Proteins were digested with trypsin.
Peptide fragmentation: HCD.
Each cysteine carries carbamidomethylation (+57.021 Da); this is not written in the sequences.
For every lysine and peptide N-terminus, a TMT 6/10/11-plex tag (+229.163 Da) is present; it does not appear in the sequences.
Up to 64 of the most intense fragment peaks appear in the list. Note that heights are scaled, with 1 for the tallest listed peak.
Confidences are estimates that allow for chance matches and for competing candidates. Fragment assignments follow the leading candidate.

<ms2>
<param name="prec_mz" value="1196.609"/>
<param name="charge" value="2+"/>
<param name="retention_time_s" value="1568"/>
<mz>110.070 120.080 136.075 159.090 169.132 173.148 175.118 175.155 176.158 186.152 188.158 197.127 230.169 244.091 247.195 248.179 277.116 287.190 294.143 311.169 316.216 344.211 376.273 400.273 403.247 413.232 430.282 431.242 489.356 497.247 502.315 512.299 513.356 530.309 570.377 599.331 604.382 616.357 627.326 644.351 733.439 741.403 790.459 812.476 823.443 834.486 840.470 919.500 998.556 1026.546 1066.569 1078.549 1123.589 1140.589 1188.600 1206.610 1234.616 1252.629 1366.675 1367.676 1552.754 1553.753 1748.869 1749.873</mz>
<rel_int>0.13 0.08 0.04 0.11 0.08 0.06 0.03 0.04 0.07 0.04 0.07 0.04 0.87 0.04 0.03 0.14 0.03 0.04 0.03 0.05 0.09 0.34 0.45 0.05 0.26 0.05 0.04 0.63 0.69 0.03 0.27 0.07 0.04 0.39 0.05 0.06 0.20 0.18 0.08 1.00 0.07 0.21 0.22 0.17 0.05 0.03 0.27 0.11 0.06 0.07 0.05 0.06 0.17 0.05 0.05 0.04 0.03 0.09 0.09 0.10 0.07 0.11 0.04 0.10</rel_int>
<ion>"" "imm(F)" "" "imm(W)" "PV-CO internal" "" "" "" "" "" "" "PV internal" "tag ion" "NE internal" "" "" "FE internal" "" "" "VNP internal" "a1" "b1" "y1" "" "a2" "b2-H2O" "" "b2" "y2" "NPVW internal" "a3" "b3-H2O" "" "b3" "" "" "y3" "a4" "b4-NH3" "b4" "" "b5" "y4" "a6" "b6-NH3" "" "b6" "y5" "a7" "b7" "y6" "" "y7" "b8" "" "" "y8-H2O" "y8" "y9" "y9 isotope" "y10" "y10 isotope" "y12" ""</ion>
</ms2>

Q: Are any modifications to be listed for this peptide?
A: No, there is none to report.

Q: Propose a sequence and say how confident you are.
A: NSVNPVWNEGFEWDLK
Estimated confidence: 0.99
Competing matches: none found

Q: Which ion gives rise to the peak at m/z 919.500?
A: The ion observed at m/z 919.500 is y5. It represents the last 5 residues (EWDLK), charge 1+.

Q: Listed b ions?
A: b1, b2, b3, b4, b5, b6, b7 and b8.

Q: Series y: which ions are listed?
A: y1, y2, y3, y4, y5, y6, y7, y8, y9, y10 and y12.